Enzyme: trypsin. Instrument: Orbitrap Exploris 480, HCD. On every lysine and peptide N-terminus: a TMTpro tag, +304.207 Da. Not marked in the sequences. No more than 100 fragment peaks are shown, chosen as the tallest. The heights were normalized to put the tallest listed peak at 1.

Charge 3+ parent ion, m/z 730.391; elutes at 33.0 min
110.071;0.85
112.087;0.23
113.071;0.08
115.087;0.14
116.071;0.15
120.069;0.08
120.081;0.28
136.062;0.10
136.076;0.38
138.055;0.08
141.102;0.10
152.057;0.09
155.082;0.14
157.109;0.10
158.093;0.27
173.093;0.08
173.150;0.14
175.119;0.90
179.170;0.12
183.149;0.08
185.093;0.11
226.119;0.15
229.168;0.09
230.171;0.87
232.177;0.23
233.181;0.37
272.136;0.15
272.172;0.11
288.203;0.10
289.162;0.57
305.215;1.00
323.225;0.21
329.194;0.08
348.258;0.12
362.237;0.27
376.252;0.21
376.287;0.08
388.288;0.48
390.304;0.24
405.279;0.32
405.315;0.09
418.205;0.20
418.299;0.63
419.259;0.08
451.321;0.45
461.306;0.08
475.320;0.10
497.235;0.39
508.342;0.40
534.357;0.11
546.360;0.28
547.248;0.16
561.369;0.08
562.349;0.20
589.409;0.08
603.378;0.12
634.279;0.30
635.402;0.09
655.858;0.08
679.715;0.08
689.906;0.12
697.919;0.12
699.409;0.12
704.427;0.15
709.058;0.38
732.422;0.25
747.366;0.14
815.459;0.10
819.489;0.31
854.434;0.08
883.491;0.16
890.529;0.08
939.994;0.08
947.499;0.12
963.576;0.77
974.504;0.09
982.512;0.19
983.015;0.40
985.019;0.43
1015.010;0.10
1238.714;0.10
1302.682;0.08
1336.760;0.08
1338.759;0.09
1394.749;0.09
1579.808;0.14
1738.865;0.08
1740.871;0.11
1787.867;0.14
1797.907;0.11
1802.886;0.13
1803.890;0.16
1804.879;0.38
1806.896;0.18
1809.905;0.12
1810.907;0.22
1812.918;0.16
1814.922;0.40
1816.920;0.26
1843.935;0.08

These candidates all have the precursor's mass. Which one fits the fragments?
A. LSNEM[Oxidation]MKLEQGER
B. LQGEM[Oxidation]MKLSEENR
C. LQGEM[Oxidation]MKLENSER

LQGEM[Oxidation]MKLSEENR, choice B.

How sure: 95%
Alternative assignments: LQGEMM[Oxidation]KLSEENR (confidence 5%)
Explained peaks under the best match:
  112.087 Imm-R-NH3
  157.109 y1-H2O
  158.093 y1-NH3
  175.119 y1
  272.136 y2-NH3
  289.162 y2
  305.215 whole tag
  390.304 a1
  418.205 y3
  418.299 b1
  546.360 b2
  547.248 y4
  603.378 b3
  634.279 y5
  655.858 y8^2
  704.427 a4
  709.058 precursor-CH4SO^3
  732.422 b4
  747.366 y6
  815.459 b5-CH4SO
  1579.808 y11-CH4SO